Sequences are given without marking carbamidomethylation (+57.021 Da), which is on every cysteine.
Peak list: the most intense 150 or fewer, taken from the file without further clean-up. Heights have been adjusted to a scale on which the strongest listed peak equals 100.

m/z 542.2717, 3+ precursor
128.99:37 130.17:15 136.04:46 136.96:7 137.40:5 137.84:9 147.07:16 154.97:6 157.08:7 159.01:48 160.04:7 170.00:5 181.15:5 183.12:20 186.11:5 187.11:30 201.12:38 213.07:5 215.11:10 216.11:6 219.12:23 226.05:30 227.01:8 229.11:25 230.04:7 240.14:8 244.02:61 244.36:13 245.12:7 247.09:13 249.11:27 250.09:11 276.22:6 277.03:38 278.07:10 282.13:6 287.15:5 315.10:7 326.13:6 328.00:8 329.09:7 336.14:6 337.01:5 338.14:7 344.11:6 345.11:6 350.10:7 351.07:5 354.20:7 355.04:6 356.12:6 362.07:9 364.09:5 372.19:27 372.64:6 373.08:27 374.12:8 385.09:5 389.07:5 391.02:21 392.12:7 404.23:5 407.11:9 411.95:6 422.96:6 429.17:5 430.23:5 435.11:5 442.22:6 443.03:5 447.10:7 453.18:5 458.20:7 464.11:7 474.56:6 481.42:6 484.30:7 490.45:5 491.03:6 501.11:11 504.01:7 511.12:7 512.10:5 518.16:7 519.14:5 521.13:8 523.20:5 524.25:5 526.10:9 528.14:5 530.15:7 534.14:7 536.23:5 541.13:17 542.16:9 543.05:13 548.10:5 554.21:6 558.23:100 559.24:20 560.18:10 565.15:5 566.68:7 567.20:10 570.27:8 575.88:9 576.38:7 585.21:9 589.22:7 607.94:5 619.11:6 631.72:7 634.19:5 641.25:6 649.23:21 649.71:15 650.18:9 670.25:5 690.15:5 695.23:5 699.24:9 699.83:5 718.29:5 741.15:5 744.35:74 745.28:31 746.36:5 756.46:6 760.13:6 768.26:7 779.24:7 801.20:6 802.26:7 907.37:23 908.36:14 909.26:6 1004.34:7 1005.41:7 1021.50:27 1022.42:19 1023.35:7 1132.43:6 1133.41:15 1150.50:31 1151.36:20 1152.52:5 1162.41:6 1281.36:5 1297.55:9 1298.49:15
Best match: LDVFENYWGEKPK [confident]
Mods: none; Monoisotopic mass: 1623.7933 Da; Backbone bonds with an ion: 11 of 12; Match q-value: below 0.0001; Protein match: Extracellular solute-binding protein, family 5 (Tery_3355, Q10Z67); Residues: 226-238; Species: Trichodesmium erythraeum; Order not fixed by the main ion series: L1-D2
Peak assignments:
y1-H2O	128.99
imm Y	136.04
y1	147.07
imm W	159.01
y3(2+)	187.11
a2	201.12
y2-H2O	226.05
b2	229.11
y2	244.02
y3-H2O	354.20
y3	372.19
y6(2+)	373.08
y4	501.11
y5	558.23
y5 M+1	559.24
y9(2+)	575.88
y10(2+)	649.23
y11(2+)	699.24
b6	718.29
y6	744.35
y6 M+1	745.28
y7	907.37
y7 M+1	908.36
y8	1021.50
y8 M+1	1022.42
y9	1150.50
y9 M+1	1151.36
y10	1297.55

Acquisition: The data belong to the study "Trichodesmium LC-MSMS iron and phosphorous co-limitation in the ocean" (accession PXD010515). Taxonomy: Trichodesmium erythraeum IMS101. Experimental condition: strain: IMS101. The digesting enzyme was trypsin. What were the spectra measured on? Orbitrap Fusion. Fragment masses are of low resolution, good to about 0.5 m/z.